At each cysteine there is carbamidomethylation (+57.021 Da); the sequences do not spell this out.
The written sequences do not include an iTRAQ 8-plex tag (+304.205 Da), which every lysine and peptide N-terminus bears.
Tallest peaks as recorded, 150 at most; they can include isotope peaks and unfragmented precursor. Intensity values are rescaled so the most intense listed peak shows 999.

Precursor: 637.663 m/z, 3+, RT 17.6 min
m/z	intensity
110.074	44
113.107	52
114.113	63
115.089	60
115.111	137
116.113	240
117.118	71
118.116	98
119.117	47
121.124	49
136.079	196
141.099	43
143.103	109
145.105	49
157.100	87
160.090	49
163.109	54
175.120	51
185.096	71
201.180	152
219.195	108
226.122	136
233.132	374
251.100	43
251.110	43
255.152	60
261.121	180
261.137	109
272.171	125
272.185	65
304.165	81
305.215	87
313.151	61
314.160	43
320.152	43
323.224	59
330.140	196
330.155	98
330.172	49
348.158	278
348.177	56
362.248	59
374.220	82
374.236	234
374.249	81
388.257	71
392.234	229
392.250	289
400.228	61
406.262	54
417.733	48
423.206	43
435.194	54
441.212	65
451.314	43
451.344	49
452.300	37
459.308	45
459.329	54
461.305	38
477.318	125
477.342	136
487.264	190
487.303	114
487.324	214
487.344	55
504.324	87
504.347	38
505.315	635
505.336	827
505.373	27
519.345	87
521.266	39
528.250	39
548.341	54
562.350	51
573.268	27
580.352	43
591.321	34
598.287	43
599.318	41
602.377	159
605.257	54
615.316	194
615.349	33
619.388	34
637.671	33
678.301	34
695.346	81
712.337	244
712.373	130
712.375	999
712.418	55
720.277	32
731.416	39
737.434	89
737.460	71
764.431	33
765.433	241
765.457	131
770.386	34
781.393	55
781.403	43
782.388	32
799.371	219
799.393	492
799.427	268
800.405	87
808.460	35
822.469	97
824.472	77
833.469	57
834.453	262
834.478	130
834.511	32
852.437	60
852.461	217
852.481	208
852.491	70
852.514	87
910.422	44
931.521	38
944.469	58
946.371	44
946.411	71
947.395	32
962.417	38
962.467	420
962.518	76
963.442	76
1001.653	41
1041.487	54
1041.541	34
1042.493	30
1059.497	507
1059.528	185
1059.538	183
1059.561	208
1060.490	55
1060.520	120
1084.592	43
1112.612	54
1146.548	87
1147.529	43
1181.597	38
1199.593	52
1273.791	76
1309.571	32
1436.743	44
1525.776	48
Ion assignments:
- b2, 505.34
- y7, 799.39
- y8, 962.47
- b1, 392.25
- b4, 765.43
- tag reporter, 116.11
- b2-H2O, 487.32
- b5, 852.48
- imm. Y, 136.08
- y5, 615.32
- y4, 487.26
- y9, 1059.53
- b3, 602.38
- tag reporter, 115.11
- a2, 477.34
- y6, 712.37
- b5-H2O, 834.48
- y2, 272.17
- tag reporter, 118.12
- y10, 1146.55
- y6-NH3, 695.35
- tag reporter, 117.12
- tag reporter, 114.11
- y3, 400.23
- internal SPQ, 313.15
- y8-H2O, 944.47
- y6-NH3 2+, 348.18
- y7-H2O, 781.39
- b7, 1112.61
- tag reporter, 113.11
- y1, 175.12
- tag reporter, 119.12
- y5-NH3, 598.29
- a7, 1084.59
- y9-H2O 2+, 521.27
- b6-H2O, 931.52
- b8-H2O, 1181.60
- p 3+, 637.67
- internal PYSPQ, 573.27
Best hit: SLPYSPYSPQSQPR
ID confidence: confident
Mods: only the fixed ones; Molecular formula: C79[13C]7H131N22[15N]O26; Calculated mass: 1909.9841 Da; Cleavages seen: 13 of 13; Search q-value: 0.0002; Observed mass: 1909.967 Da

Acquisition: The sample comes from Arachis hypogaea. Experimental condition: run type: fraction series; material: shell; extract: high-pH reversed-phase peptide fraction; itraq channels: mixed treatment conditions. Digestion protease: trypsin. Data acquired on TripleTOF 5600.